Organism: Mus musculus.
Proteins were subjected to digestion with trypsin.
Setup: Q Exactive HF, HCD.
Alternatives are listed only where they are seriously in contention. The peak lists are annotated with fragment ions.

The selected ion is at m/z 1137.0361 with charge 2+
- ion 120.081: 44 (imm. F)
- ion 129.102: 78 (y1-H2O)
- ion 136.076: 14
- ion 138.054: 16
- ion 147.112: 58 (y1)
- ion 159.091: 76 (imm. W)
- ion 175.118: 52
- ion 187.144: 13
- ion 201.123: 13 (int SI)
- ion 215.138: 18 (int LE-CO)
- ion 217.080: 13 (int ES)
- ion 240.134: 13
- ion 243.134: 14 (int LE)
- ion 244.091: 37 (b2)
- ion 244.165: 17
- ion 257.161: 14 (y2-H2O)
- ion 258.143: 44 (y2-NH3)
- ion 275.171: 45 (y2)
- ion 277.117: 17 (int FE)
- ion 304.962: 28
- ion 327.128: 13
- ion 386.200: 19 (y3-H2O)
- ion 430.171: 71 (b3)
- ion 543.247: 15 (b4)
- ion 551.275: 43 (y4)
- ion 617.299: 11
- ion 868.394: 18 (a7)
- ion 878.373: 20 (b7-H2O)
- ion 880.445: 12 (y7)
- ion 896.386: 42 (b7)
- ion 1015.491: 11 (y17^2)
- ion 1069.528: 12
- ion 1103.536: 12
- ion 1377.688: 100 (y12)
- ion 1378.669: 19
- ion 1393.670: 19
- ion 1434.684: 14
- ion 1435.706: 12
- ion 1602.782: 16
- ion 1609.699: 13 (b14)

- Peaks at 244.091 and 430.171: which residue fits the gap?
  Taking the difference yields 186.080, in agreement with tryptophan (W), residue mass 186.079.

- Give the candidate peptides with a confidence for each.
  NEWLESHPEASISEIFEQK
Est. probability: 99%

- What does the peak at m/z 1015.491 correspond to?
  At m/z 1015.491: y17^2, corresponding to the last 17 residues (WLESHPEASISEIFEQK), charge 2+.